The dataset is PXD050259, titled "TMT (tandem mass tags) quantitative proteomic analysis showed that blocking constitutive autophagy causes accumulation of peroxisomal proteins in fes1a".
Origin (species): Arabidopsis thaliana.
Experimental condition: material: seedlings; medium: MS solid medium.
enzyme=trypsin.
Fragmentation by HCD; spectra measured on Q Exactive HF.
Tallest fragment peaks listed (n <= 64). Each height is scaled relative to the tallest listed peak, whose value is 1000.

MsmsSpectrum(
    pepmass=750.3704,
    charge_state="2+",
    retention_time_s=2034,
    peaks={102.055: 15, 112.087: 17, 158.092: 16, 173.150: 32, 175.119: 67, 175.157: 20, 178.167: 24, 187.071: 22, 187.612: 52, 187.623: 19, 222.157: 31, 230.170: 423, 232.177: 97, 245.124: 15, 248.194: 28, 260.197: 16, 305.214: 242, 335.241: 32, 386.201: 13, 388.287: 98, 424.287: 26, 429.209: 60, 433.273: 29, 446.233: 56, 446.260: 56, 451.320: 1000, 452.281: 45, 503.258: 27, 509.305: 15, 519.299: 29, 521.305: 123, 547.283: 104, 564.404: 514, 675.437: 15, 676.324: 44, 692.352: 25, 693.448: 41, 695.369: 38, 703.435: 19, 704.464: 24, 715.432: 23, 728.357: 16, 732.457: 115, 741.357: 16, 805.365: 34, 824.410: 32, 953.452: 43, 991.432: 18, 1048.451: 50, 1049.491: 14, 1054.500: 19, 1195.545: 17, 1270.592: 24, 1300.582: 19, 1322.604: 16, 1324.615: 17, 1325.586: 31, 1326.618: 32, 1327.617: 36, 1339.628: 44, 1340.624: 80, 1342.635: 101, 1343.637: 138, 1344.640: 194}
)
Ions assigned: y1 175.119 | y4 446.233 | y5 547.283 | y6 676.324 | y7 805.365 | y9 991.432 | y10 1048.451 | b1 452.281 | b2 509.305 | b4 695.369 | b5 824.410 | b6 953.452 | b7 1054.500 | y1-NH3 158.092 | y2-NH3 245.124 | y4-NH3 429.209 | a1 424.287 | p-H2O(2+) 741.357 | imm(E) 102.055 | imm(R-NH3) 112.087 | cleaved tag 305.214
ID: [TMTpro]-FGGEEETPSSR 90%
Modifications: a TMTpro tag on the N-terminus
Chemical formula: C57[13C]7H99N15[15N]2O24
Calculated monoisotopic mass: 1498.7224 Da
Measured neutral mass: 1498.726 Da